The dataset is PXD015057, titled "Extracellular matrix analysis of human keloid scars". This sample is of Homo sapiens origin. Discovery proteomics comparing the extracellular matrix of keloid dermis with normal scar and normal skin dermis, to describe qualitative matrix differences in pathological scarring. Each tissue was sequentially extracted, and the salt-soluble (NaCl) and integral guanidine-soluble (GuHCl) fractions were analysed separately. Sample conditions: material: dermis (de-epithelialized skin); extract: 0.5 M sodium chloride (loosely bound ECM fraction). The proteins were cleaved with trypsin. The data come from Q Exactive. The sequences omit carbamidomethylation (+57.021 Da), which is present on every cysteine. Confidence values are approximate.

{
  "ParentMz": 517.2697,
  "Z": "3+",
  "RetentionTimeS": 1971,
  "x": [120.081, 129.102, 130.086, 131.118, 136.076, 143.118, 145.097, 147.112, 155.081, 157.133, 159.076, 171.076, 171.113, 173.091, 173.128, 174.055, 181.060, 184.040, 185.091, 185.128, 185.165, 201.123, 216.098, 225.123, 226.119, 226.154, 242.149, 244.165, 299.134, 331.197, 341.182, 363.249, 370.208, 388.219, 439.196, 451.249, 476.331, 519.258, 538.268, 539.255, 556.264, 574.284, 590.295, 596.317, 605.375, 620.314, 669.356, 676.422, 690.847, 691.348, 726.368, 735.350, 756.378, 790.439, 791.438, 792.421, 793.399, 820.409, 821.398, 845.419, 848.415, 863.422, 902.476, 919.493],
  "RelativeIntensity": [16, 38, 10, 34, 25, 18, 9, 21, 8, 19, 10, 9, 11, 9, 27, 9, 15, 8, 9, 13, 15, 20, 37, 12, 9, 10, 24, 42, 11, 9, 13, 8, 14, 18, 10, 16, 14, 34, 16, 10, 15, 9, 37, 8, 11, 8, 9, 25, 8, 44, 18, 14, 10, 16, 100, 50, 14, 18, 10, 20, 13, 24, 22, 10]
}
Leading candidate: SQTVSAIATTAMGSPK
Probability correct: 99%
Formula: C64H112N18O24S | Calculated monoisotopic mass: 1548.7818 Da | Explained intensity: 33% | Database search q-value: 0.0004 | Source protein: Tenascin (TNC, P24821) | Protein's organism: Homo sapiens | Stretches of unproven order: S1-Q2, T3-A6, A8-T9
Fragment ions: 129.102 = y1-H2O, 130.086 = y1-NH3, 147.112 = y1, 216.098 = b2, 226.154 = y2-H2O, 244.165 = y2, 299.134 = b3-H2O, 331.197 = y3, 370.208 = y4-H2O, 388.219 = y4, 519.258 = y5, 574.284 = b6, 590.295 = y6, 669.356 = b7-H2O, 691.348 = y7, 845.419 = y9-H2O, 863.422 = y9